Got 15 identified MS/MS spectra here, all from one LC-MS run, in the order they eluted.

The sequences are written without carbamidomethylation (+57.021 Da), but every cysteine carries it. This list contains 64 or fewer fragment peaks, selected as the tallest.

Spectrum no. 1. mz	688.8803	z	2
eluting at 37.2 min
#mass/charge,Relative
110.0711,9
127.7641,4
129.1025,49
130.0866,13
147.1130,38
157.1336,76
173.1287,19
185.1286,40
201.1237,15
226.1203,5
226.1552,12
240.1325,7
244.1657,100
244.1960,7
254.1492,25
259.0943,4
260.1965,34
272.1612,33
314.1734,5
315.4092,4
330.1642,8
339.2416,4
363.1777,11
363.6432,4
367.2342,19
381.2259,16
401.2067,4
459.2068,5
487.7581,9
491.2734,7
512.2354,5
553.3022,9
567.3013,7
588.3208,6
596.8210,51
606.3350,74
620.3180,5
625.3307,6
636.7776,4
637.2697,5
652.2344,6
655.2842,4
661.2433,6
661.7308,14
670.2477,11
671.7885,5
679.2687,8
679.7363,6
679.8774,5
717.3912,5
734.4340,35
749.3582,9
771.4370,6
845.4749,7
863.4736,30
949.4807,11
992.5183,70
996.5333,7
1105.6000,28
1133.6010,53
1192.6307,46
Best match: AISIEEKPQHPK, probability 99%
Chemical formula: C61H101N17O19; Bond coverage: 9 of 11; Stretches of unproven order: A1-I2, P8-Q9
Annotated peaks: {"110.0711": "immonium H", "129.1025": "y(1)-H2O", "130.0866": "y(1)-NH3", "147.1130": "y(1)", "157.1336": "a(2)", "173.1287": "internal IS-CO", "185.1286": "b(2)", "201.1237": "internal IS", "226.1203": "internal PQ", "226.1552": "y(2)-H2O", "244.1657": "y(2)", "254.1492": "b(3)-H2O", "259.0943": "internal EE", "272.1612": "b(3)", "330.1642": "internal SIE", "363.1777": "internal PQH", "367.2342": "b(4)-H2O", "381.2259": "y(3)", "459.2068": "internal SIEE", "487.7581": "y(8)-H2O^2", "491.2734": "y(4)-H2O", "553.3022": "y(9)^2", "567.3013": "b(10)^2", "596.8210": "y(10)^2", "606.3350": "y(5)", "679.8774": "p-H2O^2", "734.4340": "y(6)", "863.4736": "y(7)", "992.5183": "y(8)", "996.5333": "b(9)", "1105.6000": "y(9)", "1133.6010": "b(10)", "1192.6307": "y(10)"}

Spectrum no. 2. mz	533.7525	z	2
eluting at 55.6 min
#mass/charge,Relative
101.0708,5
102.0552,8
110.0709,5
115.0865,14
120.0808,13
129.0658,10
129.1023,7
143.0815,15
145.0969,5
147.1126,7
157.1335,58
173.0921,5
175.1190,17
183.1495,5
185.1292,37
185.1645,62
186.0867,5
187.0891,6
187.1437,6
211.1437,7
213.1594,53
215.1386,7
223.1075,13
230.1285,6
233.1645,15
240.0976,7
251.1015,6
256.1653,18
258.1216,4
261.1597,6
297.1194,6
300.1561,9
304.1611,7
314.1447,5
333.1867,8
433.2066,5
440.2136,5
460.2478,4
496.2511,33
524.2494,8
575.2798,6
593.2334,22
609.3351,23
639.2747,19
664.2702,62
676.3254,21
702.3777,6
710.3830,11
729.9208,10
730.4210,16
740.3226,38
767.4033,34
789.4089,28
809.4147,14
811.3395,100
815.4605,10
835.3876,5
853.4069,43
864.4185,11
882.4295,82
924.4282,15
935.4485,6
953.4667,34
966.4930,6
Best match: AAIFACEER, probability 99%
Chemical formula: C45H71N13O15S; Bond coverage: 7 of 8; Stretches of unproven order: none
Annotated peaks: {"102.0552": "immonium E", "115.0865": "a(2)", "120.0808": "immonium F", "143.0815": "b(2)", "175.1190": "y(1)", "256.1653": "b(3)", "297.1194": "y(4)^2", "304.1611": "y(2)", "433.2066": "y(3)", "593.2334": "y(4)", "664.2702": "y(5)", "811.3395": "y(6)", "924.4282": "y(7)"}
Probably mixed in: LADGTIYTGR, 2+, precursor 533.78. Ions: b(2) 185.1292, b(3) 300.1561, y(3) 333.1867, y(4) 496.2511, y(5) 609.3351, y(6) 710.3830, y(7) 767.4033, y(8) 882.4295, y(9) 953.4667

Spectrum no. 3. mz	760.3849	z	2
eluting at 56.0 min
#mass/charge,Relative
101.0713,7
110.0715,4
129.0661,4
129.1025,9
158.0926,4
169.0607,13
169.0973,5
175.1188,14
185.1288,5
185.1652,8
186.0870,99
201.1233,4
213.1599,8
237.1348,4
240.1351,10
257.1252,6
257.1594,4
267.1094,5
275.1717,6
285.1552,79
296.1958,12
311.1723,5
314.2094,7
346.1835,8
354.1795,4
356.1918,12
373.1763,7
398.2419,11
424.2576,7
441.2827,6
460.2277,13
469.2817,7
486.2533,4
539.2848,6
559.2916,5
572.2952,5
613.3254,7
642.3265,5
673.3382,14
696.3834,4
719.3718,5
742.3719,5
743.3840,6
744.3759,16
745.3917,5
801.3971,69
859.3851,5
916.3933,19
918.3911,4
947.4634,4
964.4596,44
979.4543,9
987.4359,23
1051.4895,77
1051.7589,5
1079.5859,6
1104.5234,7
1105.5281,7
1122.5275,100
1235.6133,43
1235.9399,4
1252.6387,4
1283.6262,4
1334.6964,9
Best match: GQVIASYGANVNGNR, probability 99%
Chemical formula: C63H102N22O22; Bond coverage: 12 of 14; Stretches of unproven order: G1-Q2, G13-N14
Annotated peaks: {"101.0713": "immonium Q", "129.0661": "internal GA", "158.0926": "a(2)", "169.0607": "b(2)-NH3", "175.1188": "y(1)", "185.1288": "internal IA", "185.1652": "internal VI-CO", "186.0870": "b(2)", "213.1599": "internal VI", "257.1594": "a(3)", "285.1552": "b(3)", "346.1835": "y(3)", "398.2419": "b(4)", "441.2827": "a(5)", "460.2277": "y(4)", "469.2817": "b(5)", "539.2848": "b(6)-NH3", "559.2916": "y(5)", "673.3382": "y(6)", "719.3718": "b(7)", "744.3759": "y(7)", "801.3971": "y(8)", "964.4596": "y(9)", "1051.4895": "y(10)", "1104.5234": "y(11)-H2O", "1105.5281": "y(11)-H2O M+1", "1122.5275": "y(11)", "1235.6133": "y(12)"}

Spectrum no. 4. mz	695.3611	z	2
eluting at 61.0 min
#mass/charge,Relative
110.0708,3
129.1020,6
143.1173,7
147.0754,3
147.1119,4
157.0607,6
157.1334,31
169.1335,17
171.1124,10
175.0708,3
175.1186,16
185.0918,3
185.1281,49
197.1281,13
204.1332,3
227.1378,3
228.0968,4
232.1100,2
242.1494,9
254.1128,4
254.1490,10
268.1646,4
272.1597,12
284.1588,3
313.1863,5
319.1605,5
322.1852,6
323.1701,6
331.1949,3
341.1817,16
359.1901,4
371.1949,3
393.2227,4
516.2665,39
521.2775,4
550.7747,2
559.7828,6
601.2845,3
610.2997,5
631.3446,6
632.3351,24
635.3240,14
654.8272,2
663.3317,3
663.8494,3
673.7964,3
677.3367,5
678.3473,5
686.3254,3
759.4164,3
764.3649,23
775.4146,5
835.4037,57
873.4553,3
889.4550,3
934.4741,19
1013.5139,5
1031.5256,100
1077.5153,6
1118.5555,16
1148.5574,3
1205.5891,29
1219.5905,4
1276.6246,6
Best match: LASSPVAENQAFR, probability 99%
Chemical formula: C60H96N18O20; Bond coverage: 12 of 12; Stretches of unproven order: none
Annotated peaks: {"143.1173": "internal VA-CO", "147.0754": "internal SS-CO", "157.0607": "internal SS-H2O", "157.1334": "a(2)", "169.1335": "internal PV-CO", "171.1124": "internal VA", "175.0708": "internal SS", "175.1186": "y(1)", "185.0918": "internal SP", "185.1281": "b(2)", "197.1281": "internal PV", "254.1490": "b(3)-H2O", "268.1646": "internal PVA", "272.1597": "b(3)", "284.1588": "internal SPV", "322.1852": "y(2)", "331.1949": "a(4)", "341.1817": "b(4)-H2O", "359.1901": "b(4)", "393.2227": "y(3)", "516.2665": "y(9)^2", "521.2775": "y(4)", "550.7747": "y(10)-H2O^2", "559.7828": "y(10)^2", "635.3240": "y(5)", "764.3649": "y(6)", "835.4037": "y(7)", "934.4741": "y(8)", "1013.5139": "y(9)-H2O", "1031.5256": "y(9)", "1118.5555": "y(10)", "1205.5891": "y(11)", "1276.6246": "y(12)"}

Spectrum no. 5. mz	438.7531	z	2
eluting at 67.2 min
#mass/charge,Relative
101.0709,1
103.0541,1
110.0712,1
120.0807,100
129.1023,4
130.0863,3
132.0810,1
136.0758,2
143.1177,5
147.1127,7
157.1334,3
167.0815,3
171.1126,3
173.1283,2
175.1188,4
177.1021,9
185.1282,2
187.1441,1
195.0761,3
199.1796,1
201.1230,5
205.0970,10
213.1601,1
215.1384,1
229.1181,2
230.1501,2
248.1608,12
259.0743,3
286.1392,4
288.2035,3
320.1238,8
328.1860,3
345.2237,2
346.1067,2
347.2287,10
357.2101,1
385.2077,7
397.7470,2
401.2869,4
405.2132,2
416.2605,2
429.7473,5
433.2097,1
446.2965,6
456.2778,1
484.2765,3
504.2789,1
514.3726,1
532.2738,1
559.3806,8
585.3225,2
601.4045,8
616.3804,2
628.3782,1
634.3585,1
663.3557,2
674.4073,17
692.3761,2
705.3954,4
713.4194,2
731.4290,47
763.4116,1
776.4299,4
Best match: LASLM[Oxidation]GIR, probability 90%
Chemical formula: C37H69N11O11S; Bond coverage: 5 of 7; Stretches of unproven order: S3-M5
Annotated peaks: {"157.1334": "a(2)", "175.1188": "y(1)", "185.1282": "b(2)", "288.2035": "y(2)", "345.2237": "y(3)", "429.7473": "p-H2O^2", "532.2738": "b(5)", "628.3782": "y(6)-CH4SO", "692.3761": "y(6)", "763.4116": "y(7)"}
Probably mixed in: FGDLVVTK, 2+, precursor 439.75. Ions: y(1) 147.1127, b(2) 205.0970, y(2) 248.1608, b(3) 320.1238, y(3) 347.2287, b(4) 433.2097, y(4) 446.2965, y(5) 559.3806, y(6) 674.4073, y(7) 731.4290

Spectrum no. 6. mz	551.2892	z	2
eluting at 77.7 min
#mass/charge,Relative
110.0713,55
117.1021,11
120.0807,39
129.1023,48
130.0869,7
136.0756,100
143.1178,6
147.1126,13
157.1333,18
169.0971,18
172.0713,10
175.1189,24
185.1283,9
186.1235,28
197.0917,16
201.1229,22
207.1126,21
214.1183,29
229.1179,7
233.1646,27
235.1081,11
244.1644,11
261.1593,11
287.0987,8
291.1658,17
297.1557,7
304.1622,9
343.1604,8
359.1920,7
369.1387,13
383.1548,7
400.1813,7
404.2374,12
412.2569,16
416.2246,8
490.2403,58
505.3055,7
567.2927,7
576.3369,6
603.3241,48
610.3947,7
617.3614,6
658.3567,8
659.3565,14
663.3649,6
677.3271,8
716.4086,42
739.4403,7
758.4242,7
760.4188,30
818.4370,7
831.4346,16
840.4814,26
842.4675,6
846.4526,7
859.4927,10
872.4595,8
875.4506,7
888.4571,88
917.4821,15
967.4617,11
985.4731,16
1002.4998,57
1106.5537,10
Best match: VNGDLIWER, probability 99%
Chemical formula: C49H76N14O15; Bond coverage: 8 of 8; Stretches of unproven order: none
Annotated peaks: {"175.1189": "y(1)", "186.1235": "a(2)", "197.0917": "b(2)-NH3", "214.1183": "b(2)", "287.0987": "internal NGD", "304.1622": "y(2)", "369.1387": "b(4)-NH3", "400.1813": "internal NGDL", "416.2246": "y(6)^2", "490.2403": "y(3)", "603.3241": "y(4)", "716.4086": "y(5)", "831.4346": "y(6)", "888.4571": "y(7)", "985.4731": "y(8)-NH3", "1002.4998": "y(8)"}

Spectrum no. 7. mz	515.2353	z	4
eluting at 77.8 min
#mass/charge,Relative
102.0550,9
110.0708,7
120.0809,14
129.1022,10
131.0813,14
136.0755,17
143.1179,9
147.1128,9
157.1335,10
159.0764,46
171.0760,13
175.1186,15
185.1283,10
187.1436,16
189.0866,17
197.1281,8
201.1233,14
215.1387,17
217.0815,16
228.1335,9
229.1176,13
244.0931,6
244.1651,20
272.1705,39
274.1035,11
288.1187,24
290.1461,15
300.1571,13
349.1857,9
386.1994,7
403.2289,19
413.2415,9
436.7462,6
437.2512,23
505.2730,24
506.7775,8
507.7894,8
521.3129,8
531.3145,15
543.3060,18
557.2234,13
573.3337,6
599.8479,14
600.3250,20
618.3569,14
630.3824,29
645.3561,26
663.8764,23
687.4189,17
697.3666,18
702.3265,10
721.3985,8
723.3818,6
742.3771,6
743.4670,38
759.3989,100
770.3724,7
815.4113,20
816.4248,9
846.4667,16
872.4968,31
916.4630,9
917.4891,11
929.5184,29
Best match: YDHSLMHNDFTPYYVR, probability 90%
Chemical formula: C94H128N24O27S; Bond coverage: 4 of 15; Stretches of unproven order: Y1-D9, F10-T11, P12-Y13, Y14-V15
Annotated peaks: {"110.0708": "immonium H", "120.0809": "immonium F", "136.0755": "immonium Y", "175.1186": "y(1)", "349.1857": "y(5)^2", "437.2512": "y(3)", "557.2234": "b(9)^2", "697.3666": "y(5)"}
Probably mixed in: IADLLGVSSR, 2+, precursor 515.80. Ions: b(2) 185.1283, b(3) 300.1571, b(4) 413.2415, y(5) 505.2730, y(6) 618.3569, y(8) 846.4667

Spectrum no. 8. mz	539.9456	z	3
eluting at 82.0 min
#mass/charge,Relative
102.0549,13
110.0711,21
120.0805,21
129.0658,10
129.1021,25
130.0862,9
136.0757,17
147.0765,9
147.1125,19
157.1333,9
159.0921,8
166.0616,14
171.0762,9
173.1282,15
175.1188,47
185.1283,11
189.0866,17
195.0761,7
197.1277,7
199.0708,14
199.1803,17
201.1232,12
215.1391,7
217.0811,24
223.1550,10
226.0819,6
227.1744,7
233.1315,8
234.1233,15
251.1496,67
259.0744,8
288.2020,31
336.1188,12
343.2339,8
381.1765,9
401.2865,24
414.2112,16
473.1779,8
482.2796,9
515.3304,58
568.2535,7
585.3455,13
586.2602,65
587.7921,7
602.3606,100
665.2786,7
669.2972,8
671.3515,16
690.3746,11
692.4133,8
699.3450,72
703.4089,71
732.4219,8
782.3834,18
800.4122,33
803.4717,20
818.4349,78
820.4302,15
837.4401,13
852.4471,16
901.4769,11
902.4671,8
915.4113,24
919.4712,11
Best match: LHYGDLTDTSNLIR, probability 99%
Chemical formula: C70H112N20O24; Bond coverage: 11 of 13; Stretches of unproven order: L1-H2, G4-D5
Annotated peaks: {"110.0711": "immonium H", "136.0757": "immonium Y", "171.0762": "internal TS-H2O", "175.1188": "y(1)", "189.0866": "internal TS", "197.1277": "internal LT-H2O", "199.0708": "internal TD-H2O", "199.1803": "internal LI-CO", "215.1391": "internal LT", "217.0811": "internal TD", "223.1550": "a(2)", "227.1744": "internal LI", "251.1496": "b(2)", "288.2020": "y(2)", "336.1188": "internal YGD", "401.2865": "y(3)", "414.2112": "b(3)", "473.1779": "internal HYGD", "515.3304": "y(4)", "568.2535": "b(5)-H2O", "586.2602": "b(5)", "602.3606": "y(5)", "671.3515": "a(6)", "699.3450": "b(6)", "703.4089": "y(6)", "782.3834": "b(7)-H2O", "818.4349": "y(7)", "901.4769": "y(8)-H2O", "915.4113": "b(8)"}

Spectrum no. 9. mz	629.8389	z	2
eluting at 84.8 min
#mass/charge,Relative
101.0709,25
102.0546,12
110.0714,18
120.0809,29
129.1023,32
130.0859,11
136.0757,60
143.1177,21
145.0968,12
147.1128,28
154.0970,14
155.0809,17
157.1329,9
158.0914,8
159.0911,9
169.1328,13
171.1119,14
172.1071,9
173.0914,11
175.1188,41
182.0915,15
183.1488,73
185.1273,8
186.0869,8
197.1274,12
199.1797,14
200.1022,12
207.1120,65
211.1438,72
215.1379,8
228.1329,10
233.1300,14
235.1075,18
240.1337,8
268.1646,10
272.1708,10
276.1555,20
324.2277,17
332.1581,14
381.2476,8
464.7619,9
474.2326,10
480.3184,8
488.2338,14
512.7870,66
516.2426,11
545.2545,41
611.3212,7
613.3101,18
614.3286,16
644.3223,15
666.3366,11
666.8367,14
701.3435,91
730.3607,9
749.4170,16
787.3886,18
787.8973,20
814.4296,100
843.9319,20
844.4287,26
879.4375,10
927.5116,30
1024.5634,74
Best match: AYPLLGVGPDEK, probability 99%
Chemical formula: C58H91N13O18; Bond coverage: 9 of 11; Stretches of unproven order: A1-Y2, P9-D10
Annotated peaks: {"102.0546": "immonium E", "129.1023": "y(1)-H2O", "130.0859": "y(1)-NH3", "136.0757": "immonium Y", "143.1177": "internal LG-CO", "147.1128": "y(1)", "155.0809": "internal GP", "171.1119": "internal LG", "183.1488": "internal PL-CO", "207.1120": "a(2)", "211.1438": "internal PL", "235.1075": "b(2)", "276.1555": "y(2)", "324.2277": "internal PLL", "332.1581": "b(3)", "381.2476": "internal PLLG", "480.3184": "internal PLLGV", "488.2338": "y(4)", "512.7870": "y(10)^2", "545.2545": "y(5)", "644.3223": "y(6)", "701.3435": "y(7)", "814.4296": "y(8)", "927.5116": "y(9)", "1024.5634": "y(10)"}

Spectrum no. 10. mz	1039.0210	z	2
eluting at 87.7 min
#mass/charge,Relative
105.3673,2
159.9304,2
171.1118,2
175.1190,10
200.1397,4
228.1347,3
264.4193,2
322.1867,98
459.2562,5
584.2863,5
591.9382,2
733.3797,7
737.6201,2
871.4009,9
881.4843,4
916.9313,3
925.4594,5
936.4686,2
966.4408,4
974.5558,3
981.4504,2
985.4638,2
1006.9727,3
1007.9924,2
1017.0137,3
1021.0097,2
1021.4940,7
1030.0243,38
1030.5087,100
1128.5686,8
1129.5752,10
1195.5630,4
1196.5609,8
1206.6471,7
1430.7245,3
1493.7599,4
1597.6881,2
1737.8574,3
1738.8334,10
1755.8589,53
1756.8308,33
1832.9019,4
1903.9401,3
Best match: QVPTGEIRPVEGTEFDFR, probability 90%
Chemical formula: C92H141N25O30; Bond coverage: 7 of 17; Stretches of unproven order: Q1-V2, P3-E6, I7-R8, P9-E11, G12-E14, F15-D16
Annotated peaks: {"175.1190": "y(1)", "200.1397": "a(2)", "228.1347": "b(2)", "322.1867": "y(2)", "584.2863": "y(4)", "733.3797": "y(12)^2", "871.4009": "y(7)", "881.4843": "b(8)", "925.4594": "y(16)^2", "1030.0243": "p-H2O^2", "1030.5087": "p-NH3^2", "1196.5609": "y(10)", "1206.6471": "b(11)", "1493.7599": "b(14)", "1737.8574": "b(16)-H2O", "1738.8334": "b(16)-NH3", "1755.8589": "b(16)", "1832.9019": "y(16)-NH3"}

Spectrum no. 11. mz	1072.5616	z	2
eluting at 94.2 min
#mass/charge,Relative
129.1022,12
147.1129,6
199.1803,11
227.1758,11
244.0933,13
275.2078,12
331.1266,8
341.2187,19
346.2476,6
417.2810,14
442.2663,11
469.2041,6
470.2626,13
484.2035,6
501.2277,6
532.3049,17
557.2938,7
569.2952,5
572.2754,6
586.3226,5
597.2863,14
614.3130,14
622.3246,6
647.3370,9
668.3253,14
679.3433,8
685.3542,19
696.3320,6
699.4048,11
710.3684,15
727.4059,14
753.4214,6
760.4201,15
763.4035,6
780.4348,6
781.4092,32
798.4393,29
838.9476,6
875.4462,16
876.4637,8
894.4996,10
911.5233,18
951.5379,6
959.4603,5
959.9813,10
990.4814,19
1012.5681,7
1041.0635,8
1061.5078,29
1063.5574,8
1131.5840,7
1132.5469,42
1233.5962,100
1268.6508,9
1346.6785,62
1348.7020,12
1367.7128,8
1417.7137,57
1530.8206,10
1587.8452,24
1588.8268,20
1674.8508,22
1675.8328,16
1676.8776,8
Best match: ILNESGLAITAADDLDDAAKK, probability 99%
Chemical formula: C91H154N24O35; Bond coverage: 19 of 20; Stretches of unproven order: none
Annotated peaks: {"129.1022": "y(1)-H2O", "147.1129": "y(1)", "199.1803": "a(2)", "227.1758": "b(2)", "244.0933": "internal NE", "275.2078": "y(2)", "331.1266": "internal NES", "341.2187": "b(3)", "346.2476": "y(3)", "417.2810": "y(4)", "442.2663": "a(4)", "470.2626": "b(4)", "532.3049": "y(5)", "557.2938": "b(5)", "586.3226": "a(6)", "597.2863": "b(6)-NH3", "614.3130": "b(6)", "647.3370": "y(6)", "699.4048": "a(7)", "710.3684": "b(7)-NH3", "727.4059": "b(7)", "760.4201": "y(7)", "780.4348": "b(8)-H2O", "781.4092": "b(8)-NH3", "798.4393": "b(8)", "875.4462": "y(8)", "894.4996": "b(9)-NH3", "911.5233": "b(9)", "959.4603": "y(19)^2", "990.4814": "y(9)", "1012.5681": "b(10)", "1061.5078": "y(10)", "1063.5574": "p-H2O^2", "1132.5469": "y(11)", "1233.5962": "y(12)", "1346.6785": "y(13)", "1417.7137": "y(14)", "1530.8206": "y(15)", "1587.8452": "y(16)", "1674.8508": "y(17)"}

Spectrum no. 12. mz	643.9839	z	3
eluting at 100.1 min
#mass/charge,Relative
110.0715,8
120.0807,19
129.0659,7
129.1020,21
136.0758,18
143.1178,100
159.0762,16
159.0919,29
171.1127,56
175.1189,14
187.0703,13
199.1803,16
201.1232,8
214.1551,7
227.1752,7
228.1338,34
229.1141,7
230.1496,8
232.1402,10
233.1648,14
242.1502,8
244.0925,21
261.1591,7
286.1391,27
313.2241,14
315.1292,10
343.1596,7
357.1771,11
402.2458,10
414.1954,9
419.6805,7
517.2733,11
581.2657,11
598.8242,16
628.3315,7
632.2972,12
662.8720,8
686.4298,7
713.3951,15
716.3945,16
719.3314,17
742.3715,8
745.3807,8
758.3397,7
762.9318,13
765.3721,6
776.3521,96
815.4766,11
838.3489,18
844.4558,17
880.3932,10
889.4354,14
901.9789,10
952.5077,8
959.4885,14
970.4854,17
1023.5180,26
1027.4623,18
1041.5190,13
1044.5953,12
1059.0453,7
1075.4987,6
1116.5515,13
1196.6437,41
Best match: LLDGSAAGGLDALGSDDAVGR, probability 90%
Chemical formula: C79H132N24O32; Bond coverage: 13 of 20; Stretches of unproven order: D3-A7, A18-V19
Annotated peaks: {"175.1189": "y(1)", "199.1803": "a(2)", "227.1752": "b(2)", "228.1338": "internal GGL", "232.1402": "y(2)", "242.1502": "internal ALG", "286.1391": "internal LDG", "343.1596": "internal GGLD", "357.1771": "internal GLDA", "402.2458": "y(4)", "517.2733": "y(5)", "628.3315": "b(7)", "632.2972": "y(6)", "719.3314": "y(7)", "742.3715": "b(9)", "758.3397": "y(8)-H2O", "776.3521": "y(8)", "889.4354": "y(9)", "970.4854": "b(11)", "1023.5180": "b(12)-H2O", "1041.5190": "b(12)", "1075.4987": "y(11)"}

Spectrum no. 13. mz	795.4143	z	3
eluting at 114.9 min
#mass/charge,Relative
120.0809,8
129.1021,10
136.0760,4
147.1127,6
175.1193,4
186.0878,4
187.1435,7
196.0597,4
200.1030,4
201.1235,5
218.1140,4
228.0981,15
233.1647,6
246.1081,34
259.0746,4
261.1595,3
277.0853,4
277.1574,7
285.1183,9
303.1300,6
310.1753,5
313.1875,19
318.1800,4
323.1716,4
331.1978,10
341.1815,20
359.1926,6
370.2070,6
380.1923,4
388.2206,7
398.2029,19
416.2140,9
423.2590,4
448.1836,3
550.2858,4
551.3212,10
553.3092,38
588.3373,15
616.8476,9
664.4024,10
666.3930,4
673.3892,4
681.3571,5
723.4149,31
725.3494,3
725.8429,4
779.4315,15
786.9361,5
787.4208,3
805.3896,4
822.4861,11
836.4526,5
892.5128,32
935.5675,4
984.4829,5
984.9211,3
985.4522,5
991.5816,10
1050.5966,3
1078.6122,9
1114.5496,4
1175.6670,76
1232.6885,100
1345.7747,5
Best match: EM[Oxidation]AADNKLLGQFDLVGLPPSPR, probability 90%
Chemical formula: C105H170N28O33S; Bond coverage: 8 of 21; Stretches of unproven order: E1-M2, A3-F12, P18-P21
Annotated peaks: {"120.0809": "immonium F", "175.1193": "y(1)", "259.0746": "b(2)-H2O", "277.0853": "b(2)", "277.1574": "y(5)^2", "553.3092": "y(5)", "666.3930": "y(6)", "723.4149": "y(7)", "822.4861": "y(8)", "935.5675": "y(9)", "984.4829": "b(9)-H2O", "1050.5966": "y(10)"}
Probably mixed in: SGTIGPSVIDIGALYK, 2+, precursor 795.94. Ions: y(1) 147.1127, b(3) 246.1081, y(2) 310.1753, b(4) 359.1926, b(5) 416.2140, y(3) 423.2590, y(5) 551.3212, y(6) 664.4024, y(7) 779.4315, y(8) 892.5128, y(9) 991.5816, y(10) 1078.6122, y(11) 1175.6670, y(12) 1232.6885, y(13) 1345.7747

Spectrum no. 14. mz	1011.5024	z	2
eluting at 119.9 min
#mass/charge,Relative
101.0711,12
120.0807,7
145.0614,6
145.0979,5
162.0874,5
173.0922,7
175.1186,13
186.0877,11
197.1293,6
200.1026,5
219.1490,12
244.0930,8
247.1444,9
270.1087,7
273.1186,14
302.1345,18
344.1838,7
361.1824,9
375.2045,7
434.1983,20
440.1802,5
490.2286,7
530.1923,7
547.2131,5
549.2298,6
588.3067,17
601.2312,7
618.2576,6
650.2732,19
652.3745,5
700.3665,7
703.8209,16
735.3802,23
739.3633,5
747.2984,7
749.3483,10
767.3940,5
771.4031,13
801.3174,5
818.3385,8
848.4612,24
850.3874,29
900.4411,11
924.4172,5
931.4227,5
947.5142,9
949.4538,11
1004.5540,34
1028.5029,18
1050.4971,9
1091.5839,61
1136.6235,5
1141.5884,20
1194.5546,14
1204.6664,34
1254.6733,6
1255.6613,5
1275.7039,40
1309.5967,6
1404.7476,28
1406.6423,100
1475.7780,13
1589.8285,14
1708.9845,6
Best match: TAEMNAEALSGVIFGGIGER, probability 99%
Chemical formula: C86H140N24O30S; Bond coverage: 14 of 19; Stretches of unproven order: T1-A2, G11-V12, G15-I17, G18-E19
Annotated peaks: {"120.0807": "immonium F", "145.0614": "internal SG", "145.0979": "a(2)", "173.0922": "b(2)", "175.1186": "y(1)", "186.0877": "internal NA", "302.1345": "b(3)", "361.1824": "y(3)", "375.2045": "internal IFGG", "530.1923": "b(5)-NH3", "547.2131": "b(5)", "588.3067": "y(6)", "601.2312": "b(6)-NH3", "618.2576": "b(6)", "735.3802": "y(7)", "747.2984": "b(7)", "818.3385": "b(8)", "848.4612": "y(8)", "931.4227": "b(9)", "1004.5540": "y(10)", "1091.5839": "y(11)", "1204.6664": "y(12)", "1275.7039": "y(13)", "1404.7476": "y(14)", "1475.7780": "y(15)", "1589.8285": "y(16)"}

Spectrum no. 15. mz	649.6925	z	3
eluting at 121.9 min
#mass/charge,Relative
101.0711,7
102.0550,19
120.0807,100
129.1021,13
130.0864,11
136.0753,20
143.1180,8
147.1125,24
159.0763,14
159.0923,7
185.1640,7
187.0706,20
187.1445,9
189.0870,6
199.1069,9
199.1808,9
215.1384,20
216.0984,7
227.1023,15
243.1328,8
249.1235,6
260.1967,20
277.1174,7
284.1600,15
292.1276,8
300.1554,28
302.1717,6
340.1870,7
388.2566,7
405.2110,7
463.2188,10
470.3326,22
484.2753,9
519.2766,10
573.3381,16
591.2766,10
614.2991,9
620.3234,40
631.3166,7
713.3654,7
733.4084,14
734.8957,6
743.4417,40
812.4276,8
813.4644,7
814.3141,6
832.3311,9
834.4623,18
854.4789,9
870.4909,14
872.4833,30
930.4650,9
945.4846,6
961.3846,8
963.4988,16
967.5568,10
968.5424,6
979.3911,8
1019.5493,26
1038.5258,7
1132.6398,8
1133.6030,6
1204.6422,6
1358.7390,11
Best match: STLLNTIAGLETITSGDIK, probability 99%
Chemical formula: C84H147N21O31; Bond coverage: 11 of 18; Stretches of unproven order: S1-T2, L4-I7, G9-L10, S15-D17
Annotated peaks: {"102.0550": "immonium E", "129.1021": "y(1)-H2O", "130.0864": "y(1)-NH3", "147.1125": "y(1)", "189.0870": "b(2)", "260.1967": "y(2)", "284.1600": "b(3)-H2O", "302.1717": "b(3)", "519.2766": "y(5)", "620.3234": "y(6)", "733.4084": "y(7)", "834.4623": "y(8)", "945.4846": "y(9)-H2O", "963.4988": "y(9)", "1133.6030": "y(11)", "1204.6422": "y(12)"}
Probably mixed in: DALYQPEIFEGLNALQK, 3+, precursor 650.34. Ions: b(2) 187.0706, b(3) 300.1554, y(3) 388.2566, b(4) 463.2188, y(5) 573.3381, b(5) 591.2766, y(7) 743.4417, y(8) 872.4833, y(9) 1019.5493, y(10) 1132.6398, y(12) 1358.7390

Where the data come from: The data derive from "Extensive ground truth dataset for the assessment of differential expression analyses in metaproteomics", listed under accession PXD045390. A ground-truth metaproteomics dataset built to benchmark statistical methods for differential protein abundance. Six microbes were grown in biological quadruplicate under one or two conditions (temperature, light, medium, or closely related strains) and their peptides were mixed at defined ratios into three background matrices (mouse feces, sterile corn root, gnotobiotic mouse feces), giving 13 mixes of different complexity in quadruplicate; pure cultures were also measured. Cleaved with trypsin. Fragmentation was carried out by HCD, with Orbitrap Exploris 480 as the instrument.